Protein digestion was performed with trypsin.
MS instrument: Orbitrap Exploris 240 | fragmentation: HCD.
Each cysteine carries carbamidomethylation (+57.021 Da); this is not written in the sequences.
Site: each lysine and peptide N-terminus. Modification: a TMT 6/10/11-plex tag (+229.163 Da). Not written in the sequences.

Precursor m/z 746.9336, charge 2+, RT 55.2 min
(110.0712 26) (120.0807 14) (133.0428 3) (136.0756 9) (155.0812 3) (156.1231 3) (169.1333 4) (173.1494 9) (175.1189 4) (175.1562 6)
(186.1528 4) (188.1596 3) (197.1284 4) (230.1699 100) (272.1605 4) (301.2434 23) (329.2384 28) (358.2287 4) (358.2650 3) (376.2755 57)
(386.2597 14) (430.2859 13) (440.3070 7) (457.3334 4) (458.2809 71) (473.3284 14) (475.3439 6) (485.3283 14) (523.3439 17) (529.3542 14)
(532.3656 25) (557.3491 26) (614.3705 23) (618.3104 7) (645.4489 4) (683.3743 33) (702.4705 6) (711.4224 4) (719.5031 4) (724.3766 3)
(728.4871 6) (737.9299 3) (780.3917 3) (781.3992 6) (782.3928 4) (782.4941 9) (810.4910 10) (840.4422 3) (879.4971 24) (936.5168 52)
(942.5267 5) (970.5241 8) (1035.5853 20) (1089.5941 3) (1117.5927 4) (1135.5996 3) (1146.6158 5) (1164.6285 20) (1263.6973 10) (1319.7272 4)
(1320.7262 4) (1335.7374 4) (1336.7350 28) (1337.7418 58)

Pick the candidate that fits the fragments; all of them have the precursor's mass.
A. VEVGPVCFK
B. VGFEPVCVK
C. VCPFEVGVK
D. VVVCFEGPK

A (VEVGPVCFK).

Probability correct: 0.99
Annotation: {"120.08": "imm F", "133.04": "imm C(cam)", "155.08": "int GP", "169.13": "int PV-CO", "197.13": "int PV", "230.17": "cleaved tag", "301.24": "a1", "329.24": "b1", "358.27": "y1-H2O", "376.28": "y1", "430.29": "a2", "458.28": "b2", "523.34": "y2", "529.35": "a3", "557.35": "b3", "614.37": "b4", "683.37": "y3", "711.42": "b5", "737.93": "p-H2O^2+", "782.49": "a6", "810.49": "b6", "879.50": "y5", "936.52": "y6", "942.53": "a7", "970.52": "b7", "1035.59": "y7", "1089.59": "a8", "1117.59": "b8", "1146.62": "y8-H2O", "1164.63": "y8"}